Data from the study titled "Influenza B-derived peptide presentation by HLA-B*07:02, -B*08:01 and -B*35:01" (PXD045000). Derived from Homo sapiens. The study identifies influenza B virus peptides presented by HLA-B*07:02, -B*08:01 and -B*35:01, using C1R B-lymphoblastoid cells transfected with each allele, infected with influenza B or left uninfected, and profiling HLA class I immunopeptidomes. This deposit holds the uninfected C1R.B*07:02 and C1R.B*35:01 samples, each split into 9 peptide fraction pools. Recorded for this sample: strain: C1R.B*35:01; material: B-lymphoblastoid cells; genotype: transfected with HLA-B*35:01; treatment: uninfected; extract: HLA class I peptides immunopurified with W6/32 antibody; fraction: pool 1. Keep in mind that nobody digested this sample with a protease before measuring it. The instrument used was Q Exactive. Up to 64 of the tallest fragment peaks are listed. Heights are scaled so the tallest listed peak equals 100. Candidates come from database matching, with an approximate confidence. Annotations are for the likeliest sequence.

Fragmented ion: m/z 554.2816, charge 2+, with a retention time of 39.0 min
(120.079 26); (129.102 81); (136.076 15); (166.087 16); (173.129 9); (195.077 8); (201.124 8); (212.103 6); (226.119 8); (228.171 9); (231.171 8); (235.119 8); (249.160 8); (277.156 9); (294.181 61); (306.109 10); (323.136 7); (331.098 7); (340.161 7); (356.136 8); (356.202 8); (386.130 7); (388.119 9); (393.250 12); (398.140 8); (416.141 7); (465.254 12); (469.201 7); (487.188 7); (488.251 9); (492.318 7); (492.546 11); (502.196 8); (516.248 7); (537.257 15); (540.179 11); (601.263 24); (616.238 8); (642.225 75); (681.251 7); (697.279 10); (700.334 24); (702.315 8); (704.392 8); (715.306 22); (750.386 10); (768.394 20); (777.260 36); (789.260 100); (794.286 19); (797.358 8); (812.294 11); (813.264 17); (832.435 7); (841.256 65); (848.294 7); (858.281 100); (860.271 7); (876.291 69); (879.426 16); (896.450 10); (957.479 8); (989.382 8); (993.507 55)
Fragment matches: 166.087 y1, 294.181 y2, 393.250 y3, 492.318 y4, 768.394 y6, 896.450 y7, 993.507 y8, 212.103 b2, 340.161 b3, 469.201 b4, 616.238 b5, 715.306 b6, 277.156 y2-NH3, 704.392 y6-CH4SO, 750.386 y6-H2O, 879.426 y7-NH3, 488.251 y8-H2O++, 195.077 b2-NH3, 323.136 b3-NH3, 502.196 int. PQEM(ox), 601.263 int. PQEM(ox)V, 700.334 int. PQEM(ox)VV, 120.079 Imm-F
Assignment: NPQEM(ox)VVKF - high, 99%
PTMs: oxidation on M5; Molecular formula: C49H78N12O15S; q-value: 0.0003; Protein's organism: Homo sapiens